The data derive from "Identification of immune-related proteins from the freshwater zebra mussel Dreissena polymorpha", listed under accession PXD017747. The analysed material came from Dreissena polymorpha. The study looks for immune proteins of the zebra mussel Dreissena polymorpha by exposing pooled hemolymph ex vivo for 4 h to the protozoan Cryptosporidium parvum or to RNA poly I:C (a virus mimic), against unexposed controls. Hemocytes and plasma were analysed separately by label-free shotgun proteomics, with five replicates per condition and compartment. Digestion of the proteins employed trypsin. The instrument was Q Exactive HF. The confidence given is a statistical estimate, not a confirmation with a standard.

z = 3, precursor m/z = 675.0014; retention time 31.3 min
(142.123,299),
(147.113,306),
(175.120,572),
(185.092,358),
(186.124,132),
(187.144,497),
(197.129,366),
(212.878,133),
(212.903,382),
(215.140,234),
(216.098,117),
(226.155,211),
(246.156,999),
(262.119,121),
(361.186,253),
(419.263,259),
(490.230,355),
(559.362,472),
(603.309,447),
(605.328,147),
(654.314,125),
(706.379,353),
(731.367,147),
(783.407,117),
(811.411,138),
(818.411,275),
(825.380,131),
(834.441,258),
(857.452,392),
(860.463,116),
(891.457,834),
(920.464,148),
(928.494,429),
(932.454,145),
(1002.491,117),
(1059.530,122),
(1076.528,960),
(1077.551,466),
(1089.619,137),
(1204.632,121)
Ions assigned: 175.12 y1+ +R | 246.16 y2+ +A | 361.19 y3+ +D | 490.23 y4+ +E | 603.31 y5+ +I | 731.37 y6+ +Q | 818.41 y7+ +S | 932.45 y8+ +N | 857.45 b7+ | 928.49 b8+ +A
What it could be: {"K[Carbamyl]VARETEAYNSQIEDAR": "good"}
Molecular formula: C83H135N27O32
Theoretical neutral mass: 2021.9766 Da
Matched intensity: 33%
Taxon: Dreissena polymorpha
Neutral mass: 2021.982 Da
Order taken from the database: K1-E7